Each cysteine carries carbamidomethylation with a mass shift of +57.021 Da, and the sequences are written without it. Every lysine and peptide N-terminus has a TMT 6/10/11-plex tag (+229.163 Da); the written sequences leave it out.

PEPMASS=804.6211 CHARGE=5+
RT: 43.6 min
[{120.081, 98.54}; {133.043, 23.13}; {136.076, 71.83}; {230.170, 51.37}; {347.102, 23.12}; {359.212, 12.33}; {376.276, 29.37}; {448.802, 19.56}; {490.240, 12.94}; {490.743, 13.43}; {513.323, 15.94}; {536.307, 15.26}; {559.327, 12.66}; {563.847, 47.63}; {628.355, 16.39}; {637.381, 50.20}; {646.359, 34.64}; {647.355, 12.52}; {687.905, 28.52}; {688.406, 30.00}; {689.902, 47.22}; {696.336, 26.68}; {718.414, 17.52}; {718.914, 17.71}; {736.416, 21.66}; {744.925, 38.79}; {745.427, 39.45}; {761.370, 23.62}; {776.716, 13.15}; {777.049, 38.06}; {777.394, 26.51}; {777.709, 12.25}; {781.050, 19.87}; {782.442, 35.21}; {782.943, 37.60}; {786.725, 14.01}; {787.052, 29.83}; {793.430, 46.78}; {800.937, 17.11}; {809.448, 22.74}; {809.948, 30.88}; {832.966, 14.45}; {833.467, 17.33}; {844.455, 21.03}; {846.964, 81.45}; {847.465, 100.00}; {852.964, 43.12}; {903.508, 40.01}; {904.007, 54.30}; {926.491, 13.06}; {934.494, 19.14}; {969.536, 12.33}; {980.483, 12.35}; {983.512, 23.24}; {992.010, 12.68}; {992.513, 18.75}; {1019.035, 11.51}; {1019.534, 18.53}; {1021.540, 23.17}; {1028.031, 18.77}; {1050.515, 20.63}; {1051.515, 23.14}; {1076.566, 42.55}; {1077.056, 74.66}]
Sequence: ELSSFIDKGQELCADYSENTFTEYKK
Estimated probability: 99%
Could also be: -
Modifications: only the fixed ones; Calculated monoisotopic mass: 4018.0693 Da; Explained intensity: 72%; Bond coverage: 21 of 25; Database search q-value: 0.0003; Protein's organism: Homo sapiens; Observed mass: 4018.069 Da
Ions assigned: 120.081 imm. F; 133.043 imm. C(cam); 136.076 imm. Y; 230.170 intact tag; 347.102 CAD internal; 359.212 b1; 376.276 y1; 448.802 y3++; 513.323 y4++; 559.327 b3; 563.847 y5++; 628.355 b4-H2O; 637.381 y6++; 646.359 b4; 687.905 y7++; 688.406 y7++ iso1; 689.902 b8++; 718.414 b9++; 718.914 b9++ iso1; 736.416 y8-NH3++; 744.925 y8++; 745.427 y8++ iso1; 782.442 b10++; 782.943 b10++ iso1; 793.430 b5; 800.937 y9-NH3++; 809.448 y9++; 809.948 y9++ iso1; 844.455 y10-NH3++; 846.964 b11++; 847.465 b11++ iso1; 852.964 y10++; 903.508 b12++; 904.007 b12++ iso1; 934.494 y11++; 992.010 y12++; 992.513 y12++ iso1; 1019.035 b14++; 1019.534 b14++ iso1; 1021.540 b7

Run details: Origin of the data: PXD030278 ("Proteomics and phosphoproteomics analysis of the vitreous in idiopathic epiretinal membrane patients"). The origin of the sample is Homo sapiens. The proteins had been digested by trypsin. Precursors were fragmented using HCD; instrument: Orbitrap Exploris 480.